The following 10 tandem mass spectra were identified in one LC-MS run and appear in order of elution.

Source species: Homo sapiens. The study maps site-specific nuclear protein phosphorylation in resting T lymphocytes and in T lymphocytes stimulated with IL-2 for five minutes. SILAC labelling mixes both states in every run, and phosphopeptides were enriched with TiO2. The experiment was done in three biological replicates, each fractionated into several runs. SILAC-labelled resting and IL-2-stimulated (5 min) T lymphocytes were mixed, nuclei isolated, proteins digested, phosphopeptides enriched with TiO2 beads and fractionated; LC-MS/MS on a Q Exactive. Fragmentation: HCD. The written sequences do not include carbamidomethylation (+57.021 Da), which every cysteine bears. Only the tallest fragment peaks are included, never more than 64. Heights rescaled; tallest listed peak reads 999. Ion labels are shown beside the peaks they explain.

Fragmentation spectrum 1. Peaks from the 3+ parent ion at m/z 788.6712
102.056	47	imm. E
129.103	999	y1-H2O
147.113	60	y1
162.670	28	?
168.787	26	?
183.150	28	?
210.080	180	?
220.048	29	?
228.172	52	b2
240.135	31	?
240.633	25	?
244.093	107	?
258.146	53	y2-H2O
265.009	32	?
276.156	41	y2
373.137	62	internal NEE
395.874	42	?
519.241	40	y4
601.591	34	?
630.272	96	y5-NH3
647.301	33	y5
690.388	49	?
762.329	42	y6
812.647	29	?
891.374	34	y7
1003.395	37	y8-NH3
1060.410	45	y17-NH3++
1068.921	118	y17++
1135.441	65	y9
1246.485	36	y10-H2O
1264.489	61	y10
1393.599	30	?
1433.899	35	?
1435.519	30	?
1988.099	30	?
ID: VKNEEEDQKEDEEDQNEEK
Assignment confidence: near certain, 99%
Matched intensity: 72%
Bond coverage: 9 of 18

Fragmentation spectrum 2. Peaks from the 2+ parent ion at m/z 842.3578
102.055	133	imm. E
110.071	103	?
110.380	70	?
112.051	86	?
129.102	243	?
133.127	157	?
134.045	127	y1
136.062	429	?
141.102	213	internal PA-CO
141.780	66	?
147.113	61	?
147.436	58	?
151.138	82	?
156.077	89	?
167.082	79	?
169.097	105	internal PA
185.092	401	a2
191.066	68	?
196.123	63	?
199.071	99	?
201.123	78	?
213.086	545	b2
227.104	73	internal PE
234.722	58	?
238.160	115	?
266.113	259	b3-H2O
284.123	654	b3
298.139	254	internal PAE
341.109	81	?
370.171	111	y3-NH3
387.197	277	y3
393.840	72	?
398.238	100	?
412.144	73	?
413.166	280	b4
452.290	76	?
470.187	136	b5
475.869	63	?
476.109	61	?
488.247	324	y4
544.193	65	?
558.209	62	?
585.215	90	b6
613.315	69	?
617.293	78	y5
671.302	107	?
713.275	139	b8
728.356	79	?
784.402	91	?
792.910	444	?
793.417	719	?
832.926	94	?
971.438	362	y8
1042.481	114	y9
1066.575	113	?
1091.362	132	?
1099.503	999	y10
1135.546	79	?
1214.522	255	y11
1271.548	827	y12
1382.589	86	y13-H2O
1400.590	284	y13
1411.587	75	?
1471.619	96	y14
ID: DPAEGDGAQPEETPRD
Assignment confidence: near certain, 99%
Matched intensity: 61%
Bond coverage: 11 of 15

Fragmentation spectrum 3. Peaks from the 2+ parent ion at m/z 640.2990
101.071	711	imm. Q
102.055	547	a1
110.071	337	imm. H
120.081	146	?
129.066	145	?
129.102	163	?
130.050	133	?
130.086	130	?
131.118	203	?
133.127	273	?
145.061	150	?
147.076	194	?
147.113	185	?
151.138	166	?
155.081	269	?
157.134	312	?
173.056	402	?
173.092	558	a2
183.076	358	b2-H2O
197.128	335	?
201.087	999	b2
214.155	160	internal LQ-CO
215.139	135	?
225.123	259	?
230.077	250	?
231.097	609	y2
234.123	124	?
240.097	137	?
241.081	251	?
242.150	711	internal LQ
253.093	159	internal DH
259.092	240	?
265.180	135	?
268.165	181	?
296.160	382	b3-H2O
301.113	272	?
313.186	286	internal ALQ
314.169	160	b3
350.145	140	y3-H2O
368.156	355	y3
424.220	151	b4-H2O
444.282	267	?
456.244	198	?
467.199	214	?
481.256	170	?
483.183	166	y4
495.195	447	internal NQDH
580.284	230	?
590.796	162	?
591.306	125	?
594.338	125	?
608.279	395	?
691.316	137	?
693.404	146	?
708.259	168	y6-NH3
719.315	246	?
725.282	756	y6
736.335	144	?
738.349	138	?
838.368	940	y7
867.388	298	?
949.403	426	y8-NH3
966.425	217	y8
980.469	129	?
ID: EALQINQDHPD
Assignment confidence: near certain, 99%
Matched intensity: 54%
Bond coverage: 7 of 10

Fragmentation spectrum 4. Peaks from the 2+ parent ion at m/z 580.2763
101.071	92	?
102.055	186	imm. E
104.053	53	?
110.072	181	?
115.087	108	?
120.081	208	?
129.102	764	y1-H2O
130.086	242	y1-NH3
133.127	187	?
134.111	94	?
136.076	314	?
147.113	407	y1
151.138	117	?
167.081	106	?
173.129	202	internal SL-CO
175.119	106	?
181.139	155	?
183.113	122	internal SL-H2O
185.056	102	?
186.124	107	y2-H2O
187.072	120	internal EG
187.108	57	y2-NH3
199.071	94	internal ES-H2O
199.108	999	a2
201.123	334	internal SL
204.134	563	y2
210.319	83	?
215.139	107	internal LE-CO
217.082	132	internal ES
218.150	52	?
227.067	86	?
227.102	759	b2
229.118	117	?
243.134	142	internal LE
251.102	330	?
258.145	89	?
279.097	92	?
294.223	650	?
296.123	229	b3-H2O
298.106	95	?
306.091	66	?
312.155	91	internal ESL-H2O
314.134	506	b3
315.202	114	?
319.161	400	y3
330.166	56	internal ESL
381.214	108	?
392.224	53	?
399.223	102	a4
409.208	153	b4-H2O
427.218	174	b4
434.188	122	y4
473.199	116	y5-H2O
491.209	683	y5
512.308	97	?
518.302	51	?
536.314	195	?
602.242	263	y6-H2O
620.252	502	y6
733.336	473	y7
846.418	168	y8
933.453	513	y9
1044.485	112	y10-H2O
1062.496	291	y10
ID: PESLLEGDDGK
Assignment confidence: near certain, 99%
Matched intensity: 72%
Bond coverage: 10 of 10

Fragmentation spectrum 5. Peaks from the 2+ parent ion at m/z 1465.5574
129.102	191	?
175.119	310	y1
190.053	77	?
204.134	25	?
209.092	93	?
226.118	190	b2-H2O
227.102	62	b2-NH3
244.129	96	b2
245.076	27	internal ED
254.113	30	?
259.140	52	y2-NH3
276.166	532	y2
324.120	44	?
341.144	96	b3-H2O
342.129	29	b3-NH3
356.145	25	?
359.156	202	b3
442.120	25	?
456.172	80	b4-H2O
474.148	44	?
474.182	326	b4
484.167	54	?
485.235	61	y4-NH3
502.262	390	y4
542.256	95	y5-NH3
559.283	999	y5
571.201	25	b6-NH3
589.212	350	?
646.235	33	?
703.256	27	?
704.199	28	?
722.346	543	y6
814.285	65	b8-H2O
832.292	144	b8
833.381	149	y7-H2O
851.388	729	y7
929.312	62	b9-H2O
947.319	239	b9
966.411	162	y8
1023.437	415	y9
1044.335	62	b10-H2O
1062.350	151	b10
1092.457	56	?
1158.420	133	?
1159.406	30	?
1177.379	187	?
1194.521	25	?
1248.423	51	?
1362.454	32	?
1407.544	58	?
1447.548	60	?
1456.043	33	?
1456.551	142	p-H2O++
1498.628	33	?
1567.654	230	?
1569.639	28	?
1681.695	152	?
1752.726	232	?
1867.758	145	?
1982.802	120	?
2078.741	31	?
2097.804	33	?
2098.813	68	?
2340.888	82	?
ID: KDDDGGEDDDANCNLICGDEYGPETR
Assignment confidence: very likely, 90%
Matched intensity: 69%
Bond coverage: 14 of 25

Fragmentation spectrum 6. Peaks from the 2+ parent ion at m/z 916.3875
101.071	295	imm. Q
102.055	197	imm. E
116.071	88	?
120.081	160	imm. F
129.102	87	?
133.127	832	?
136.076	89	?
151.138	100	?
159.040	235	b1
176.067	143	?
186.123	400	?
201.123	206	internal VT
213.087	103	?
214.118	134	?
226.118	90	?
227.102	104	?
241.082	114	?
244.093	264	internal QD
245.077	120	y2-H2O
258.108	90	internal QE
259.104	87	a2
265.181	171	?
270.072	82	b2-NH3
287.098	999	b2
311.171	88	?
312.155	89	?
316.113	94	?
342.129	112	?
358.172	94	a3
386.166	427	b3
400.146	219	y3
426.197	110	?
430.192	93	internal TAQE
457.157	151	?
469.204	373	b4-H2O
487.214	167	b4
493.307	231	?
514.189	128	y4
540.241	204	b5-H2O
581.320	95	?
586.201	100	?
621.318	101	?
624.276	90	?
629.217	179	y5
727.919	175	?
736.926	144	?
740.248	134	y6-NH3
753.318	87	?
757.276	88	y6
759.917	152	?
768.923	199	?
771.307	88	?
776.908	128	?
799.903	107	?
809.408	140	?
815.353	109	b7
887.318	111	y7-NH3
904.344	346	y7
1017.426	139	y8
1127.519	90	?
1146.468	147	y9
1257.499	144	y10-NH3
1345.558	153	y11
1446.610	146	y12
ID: (carb)-DQVTAQEIFQDNHED
Assignment confidence: near certain, 99%
Matched intensity: 55%
Bond coverage: 11 of 14

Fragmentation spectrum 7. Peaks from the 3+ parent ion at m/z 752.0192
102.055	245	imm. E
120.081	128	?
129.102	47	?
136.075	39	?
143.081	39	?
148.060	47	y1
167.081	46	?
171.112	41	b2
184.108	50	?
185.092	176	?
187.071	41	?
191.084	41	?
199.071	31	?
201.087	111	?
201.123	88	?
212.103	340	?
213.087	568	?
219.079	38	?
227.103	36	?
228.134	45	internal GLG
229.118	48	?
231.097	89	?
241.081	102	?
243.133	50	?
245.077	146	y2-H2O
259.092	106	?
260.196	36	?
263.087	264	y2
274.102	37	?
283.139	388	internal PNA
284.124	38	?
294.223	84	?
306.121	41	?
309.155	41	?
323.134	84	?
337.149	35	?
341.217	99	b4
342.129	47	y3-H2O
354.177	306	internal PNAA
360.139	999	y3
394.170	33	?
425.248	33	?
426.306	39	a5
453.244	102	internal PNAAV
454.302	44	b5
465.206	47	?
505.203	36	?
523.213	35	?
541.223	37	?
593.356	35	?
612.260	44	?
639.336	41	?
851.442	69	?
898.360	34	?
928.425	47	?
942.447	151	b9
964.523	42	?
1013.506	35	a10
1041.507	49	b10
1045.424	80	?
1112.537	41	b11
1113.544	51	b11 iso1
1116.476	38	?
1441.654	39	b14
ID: LGLGIDEDEVAAEEPNAAVPDE via the M+1 peak
Assignment confidence: very likely, 90%
Matched intensity: 49%
Bond coverage: 10 of 21

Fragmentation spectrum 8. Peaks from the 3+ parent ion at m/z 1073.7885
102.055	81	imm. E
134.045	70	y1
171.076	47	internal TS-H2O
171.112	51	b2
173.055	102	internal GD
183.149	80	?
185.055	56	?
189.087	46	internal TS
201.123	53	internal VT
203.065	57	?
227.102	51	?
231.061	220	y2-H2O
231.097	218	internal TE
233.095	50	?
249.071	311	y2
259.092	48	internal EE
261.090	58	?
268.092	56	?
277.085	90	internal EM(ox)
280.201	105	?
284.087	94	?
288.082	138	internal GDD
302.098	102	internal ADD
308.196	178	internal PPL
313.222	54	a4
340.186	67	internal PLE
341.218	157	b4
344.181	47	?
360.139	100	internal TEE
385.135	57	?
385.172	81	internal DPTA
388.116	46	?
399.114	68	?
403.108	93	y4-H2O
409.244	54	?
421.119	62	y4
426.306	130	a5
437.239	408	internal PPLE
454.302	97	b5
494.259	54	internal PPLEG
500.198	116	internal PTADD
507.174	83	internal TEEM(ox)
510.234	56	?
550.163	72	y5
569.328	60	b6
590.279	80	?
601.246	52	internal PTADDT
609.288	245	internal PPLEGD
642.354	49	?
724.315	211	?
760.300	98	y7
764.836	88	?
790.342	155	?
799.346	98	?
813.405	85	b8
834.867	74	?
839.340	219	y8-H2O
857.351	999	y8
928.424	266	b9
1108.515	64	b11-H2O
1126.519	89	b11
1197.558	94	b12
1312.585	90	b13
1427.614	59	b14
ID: LGLGIDEDDPTADDTSAAVTEEM(ox)PPLEGDDD
Assignment confidence: near certain, 99%
Matched intensity: 77%
Bond coverage: 16 of 30

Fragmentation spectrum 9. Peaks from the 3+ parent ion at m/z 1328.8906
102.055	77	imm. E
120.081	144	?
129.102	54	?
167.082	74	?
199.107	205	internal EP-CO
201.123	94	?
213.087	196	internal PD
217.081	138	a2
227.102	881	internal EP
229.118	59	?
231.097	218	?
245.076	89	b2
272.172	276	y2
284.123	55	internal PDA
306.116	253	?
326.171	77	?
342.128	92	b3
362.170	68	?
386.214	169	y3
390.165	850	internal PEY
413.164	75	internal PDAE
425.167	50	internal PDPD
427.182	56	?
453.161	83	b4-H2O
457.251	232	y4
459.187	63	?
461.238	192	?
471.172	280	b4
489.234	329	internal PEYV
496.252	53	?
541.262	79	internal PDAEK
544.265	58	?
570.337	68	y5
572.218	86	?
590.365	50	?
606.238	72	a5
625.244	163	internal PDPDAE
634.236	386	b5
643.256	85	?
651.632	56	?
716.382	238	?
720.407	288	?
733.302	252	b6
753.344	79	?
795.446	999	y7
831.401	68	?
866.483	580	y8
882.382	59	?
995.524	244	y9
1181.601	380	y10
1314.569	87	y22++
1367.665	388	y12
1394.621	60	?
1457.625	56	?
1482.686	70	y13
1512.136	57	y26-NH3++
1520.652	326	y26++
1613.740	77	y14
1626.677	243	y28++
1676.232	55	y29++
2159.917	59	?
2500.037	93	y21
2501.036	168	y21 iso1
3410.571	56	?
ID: DEPEYVPDPDAEKPEDWDEDMDGEWEAPQIANPR
Assignment confidence: near certain, 99%
Matched intensity: 77%
Bond coverage: 19 of 33

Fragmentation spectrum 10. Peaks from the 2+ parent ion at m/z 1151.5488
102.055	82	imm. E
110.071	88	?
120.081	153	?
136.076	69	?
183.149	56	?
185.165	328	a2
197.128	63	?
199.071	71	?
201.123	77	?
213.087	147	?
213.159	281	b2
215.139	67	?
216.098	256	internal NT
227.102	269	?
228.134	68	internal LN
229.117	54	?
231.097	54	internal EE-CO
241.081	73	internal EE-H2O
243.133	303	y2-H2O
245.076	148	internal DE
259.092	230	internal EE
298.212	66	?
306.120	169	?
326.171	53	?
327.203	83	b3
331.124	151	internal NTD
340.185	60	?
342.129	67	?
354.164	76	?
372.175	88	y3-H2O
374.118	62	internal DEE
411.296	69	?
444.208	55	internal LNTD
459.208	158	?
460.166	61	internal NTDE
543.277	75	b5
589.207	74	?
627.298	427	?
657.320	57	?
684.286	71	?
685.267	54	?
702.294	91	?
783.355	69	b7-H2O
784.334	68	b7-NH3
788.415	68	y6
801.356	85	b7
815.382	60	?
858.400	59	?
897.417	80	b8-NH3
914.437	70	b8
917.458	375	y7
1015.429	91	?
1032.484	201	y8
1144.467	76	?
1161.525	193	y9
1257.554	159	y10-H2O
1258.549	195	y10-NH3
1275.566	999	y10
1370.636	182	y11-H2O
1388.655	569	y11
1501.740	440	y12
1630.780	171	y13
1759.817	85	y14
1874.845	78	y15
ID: VLNTDEELINEDERELEEL
Assignment confidence: near certain, 99%
Matched intensity: 69%
Bond coverage: 12 of 18